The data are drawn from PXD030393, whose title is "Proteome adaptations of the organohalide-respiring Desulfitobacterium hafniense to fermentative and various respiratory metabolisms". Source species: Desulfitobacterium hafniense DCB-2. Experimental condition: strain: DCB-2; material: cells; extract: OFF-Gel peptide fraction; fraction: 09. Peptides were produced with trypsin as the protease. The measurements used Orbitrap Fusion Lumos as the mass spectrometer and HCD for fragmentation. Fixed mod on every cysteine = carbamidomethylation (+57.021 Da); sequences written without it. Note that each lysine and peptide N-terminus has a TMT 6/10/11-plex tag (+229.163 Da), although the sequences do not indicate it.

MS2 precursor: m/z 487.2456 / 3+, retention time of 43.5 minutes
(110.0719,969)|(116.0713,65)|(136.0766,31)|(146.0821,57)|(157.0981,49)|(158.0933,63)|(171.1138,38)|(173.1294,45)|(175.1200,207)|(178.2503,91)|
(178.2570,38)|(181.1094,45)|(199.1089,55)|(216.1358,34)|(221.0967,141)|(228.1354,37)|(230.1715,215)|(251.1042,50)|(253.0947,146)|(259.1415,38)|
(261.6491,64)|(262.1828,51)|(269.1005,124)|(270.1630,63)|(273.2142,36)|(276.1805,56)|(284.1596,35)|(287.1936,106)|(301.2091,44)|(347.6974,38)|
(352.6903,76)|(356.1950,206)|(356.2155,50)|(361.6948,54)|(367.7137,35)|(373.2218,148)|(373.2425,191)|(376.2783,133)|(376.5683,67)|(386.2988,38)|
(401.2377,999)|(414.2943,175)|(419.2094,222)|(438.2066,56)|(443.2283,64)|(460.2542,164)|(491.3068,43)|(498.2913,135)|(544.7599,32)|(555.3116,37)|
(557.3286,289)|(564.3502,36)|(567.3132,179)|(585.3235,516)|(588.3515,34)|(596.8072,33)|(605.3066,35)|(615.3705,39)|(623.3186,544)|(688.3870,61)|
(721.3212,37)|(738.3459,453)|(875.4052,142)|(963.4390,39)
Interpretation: GNPSHDYSPTR (confident)
Mods: only the fixed ones
Elemental formula: C59[13C]4H95N18[15N]O21
Theoretical neutral mass: 1458.7054 Da
Matched intensity: 77%
Bonds covered: 9 of 10
Protein: Ig domain protein (Dhaf_4481, B8FWI4)
Location: 607-617
Species: Desulfitobacterium hafniense
Observed mass: 1458.715 Da
Residues the ladder does not order: P9-T10
Ions assigned:
  175.1200 y1
  373.2218 y3
  460.2542 y4
  623.3186 y5
  738.3459 y6
  875.4052 y7
  438.2066 y7(2+)
  287.1936 b1
  401.2377 b2
  498.2913 b3
  585.3235 b4
  361.6948 b5(2+)
  419.2094 b6(2+)
  158.0933 y1-NH3
  259.1415 y2-NH3
  356.1950 y3-NH3
  443.2283 y4-NH3
  605.3066 y5-H2O
  721.3212 y6-NH3
  567.3132 b4-H2O
  352.6903 b5-H2O(2+)
  373.2425 a2
  557.3286 a4
  171.1138 internal PT-CO
  199.1089 internal PT
  251.1042 internal YS
  253.0947 internal HD
  110.0719 immonium H
  136.0766 immonium Y
  230.1715 tag ion